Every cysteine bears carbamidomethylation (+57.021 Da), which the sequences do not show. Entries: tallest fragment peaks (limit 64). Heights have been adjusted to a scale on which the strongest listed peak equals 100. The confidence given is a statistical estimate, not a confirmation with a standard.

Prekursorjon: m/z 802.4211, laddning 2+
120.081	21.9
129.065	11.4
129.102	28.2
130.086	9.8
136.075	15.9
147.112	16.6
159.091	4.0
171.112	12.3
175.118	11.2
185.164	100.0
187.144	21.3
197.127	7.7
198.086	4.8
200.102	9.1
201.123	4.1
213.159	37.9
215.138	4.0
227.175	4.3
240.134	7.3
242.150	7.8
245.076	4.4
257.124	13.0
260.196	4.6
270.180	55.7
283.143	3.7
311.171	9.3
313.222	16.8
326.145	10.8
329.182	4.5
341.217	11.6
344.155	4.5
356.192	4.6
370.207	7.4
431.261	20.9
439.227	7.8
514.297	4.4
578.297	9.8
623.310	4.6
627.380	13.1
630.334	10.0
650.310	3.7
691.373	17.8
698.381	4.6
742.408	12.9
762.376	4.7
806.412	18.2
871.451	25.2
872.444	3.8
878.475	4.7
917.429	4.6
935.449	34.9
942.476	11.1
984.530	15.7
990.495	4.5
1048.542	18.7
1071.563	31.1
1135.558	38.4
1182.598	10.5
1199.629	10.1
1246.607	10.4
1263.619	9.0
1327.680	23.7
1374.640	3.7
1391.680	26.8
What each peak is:
  147.112 y1
  260.196 y2
  431.261 y4
  578.297 y5
  691.373 y6
  806.412 y7
  935.449 y8
  1048.542 y9
  1135.558 y10
  1263.619 y11
  1391.680 y13
  213.159 b2
  270.180 b3
  341.217 b4
  129.102 y1-18
  130.086 y1-17
  514.297 y5-64
  627.380 y6-64
  742.408 y7-64
  871.451 y8-64
  917.429 y8-18
  984.530 y9-64
  1071.563 y10-64
  1199.629 y11-64
  1246.607 y11-17
  623.310 y11-18^2
  1327.680 y13-64
  1374.640 y13-17
  185.164 a2
  313.222 a4
  129.065 internal GA
  171.112 internal IG
  200.102 internal AQ
  201.123 internal SI
  242.150 internal IGA
  245.076 internal ED
  257.124 internal GAQ
  311.171 internal QSI-18
  329.182 internal QSI
  344.155 internal GAQS
  370.207 internal IGAQ
Call: VIGAQSIEDLM[+15.9949]GNLK
Estimated confidence: very strong
Modifications: oxidation on M11
Chemical formula: C68H118N18O24S
Precursor error: -0.7 ppm
Matched intensity: 79%
Protein: 6-phosphogluconate dehydrogenase, decarboxylating (PANT1444_LOCUS8760, A0A7S0EHA0)
Position in protein: 72-86
Observed mass: 1602.828 Da
Order not fixed by the main ion series: V1-I2, G12-N13

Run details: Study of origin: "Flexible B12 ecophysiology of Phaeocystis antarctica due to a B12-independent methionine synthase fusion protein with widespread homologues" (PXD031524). Species sampled: Phaeocystis antarctica. Digested with trypsin. MS/MS acquired on Q Exactive.